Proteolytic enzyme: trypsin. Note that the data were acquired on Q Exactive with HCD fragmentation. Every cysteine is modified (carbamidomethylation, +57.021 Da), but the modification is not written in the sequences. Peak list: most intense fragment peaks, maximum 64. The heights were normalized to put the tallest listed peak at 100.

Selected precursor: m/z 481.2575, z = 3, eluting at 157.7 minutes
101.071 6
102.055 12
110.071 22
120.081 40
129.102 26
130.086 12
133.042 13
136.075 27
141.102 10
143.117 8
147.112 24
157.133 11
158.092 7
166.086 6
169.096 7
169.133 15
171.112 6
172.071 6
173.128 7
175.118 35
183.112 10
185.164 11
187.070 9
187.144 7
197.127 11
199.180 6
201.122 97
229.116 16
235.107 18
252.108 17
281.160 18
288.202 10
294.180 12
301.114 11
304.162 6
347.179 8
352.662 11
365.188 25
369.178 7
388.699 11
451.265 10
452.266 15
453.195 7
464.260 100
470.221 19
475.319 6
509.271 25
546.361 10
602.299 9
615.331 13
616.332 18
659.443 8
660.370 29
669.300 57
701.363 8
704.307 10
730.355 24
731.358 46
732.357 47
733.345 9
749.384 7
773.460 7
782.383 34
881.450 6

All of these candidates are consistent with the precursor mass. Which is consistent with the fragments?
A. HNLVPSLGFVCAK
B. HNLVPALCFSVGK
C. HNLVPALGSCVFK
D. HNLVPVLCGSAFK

Answer: D
Matched b and y ions by option: 6 for A, 6 for B, 8 for C and 12 for D.

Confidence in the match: 0.99
Ions assigned: b4 = 464.260, y6 = 669.300, imm F = 120.081, y7 = 782.383, y1-H2O = 129.102, y5 = 509.271, b3 = 365.188, y1 = 147.112, imm H = 110.071, b5(2+) = 281.160, b2 = 252.108, imm C(cam) = 133.042, y2 = 294.180, y1-NH3 = 130.086, y3(2+) = 183.112, b3-H2O = 347.179, b7 = 773.460, y8 = 881.450